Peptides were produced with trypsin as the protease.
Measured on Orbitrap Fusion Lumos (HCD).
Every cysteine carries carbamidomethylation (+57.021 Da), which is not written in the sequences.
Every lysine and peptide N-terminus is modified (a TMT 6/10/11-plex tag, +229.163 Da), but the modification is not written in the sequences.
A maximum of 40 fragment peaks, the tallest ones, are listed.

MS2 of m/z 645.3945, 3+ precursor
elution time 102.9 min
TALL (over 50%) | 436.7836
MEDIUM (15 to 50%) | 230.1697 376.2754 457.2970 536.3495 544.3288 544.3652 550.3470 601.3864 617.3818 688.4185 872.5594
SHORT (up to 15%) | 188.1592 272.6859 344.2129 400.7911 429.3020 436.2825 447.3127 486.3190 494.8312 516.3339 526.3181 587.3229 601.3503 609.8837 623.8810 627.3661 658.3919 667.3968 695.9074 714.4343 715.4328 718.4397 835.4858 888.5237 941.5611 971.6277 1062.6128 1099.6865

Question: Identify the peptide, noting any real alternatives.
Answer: GKLDVQFSGPAK 99%

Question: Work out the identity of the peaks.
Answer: 230.1697 is cleaved tag, 272.6859 is y3++, 376.2754 is y1, 429.3020 is y2-H2O, 436.7836 is b4++, 447.3127 is y2, 486.3190 is b5++, 544.3652 is y3, 550.3470 is b6++, 601.3864 is y4, 623.8810 is b7++, 658.3919 is b8-H2O++, 667.3968 is b8++, 688.4185 is y5, 695.9074 is b9++, 835.4858 is y6, 872.5594 is b4, 971.6277 is b5, 1062.6128 is y8, 1099.6865 is b6

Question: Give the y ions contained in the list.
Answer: y1, y2, y3, y4, y5, y6 and y8.

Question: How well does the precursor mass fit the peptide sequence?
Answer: Using the theoretical m/z of 645.3941, one obtains an error of +0.6 ppm.

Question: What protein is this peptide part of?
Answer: Filamin A, alpha (FLNA, A0A0B8RSX6), residues 905 to 916.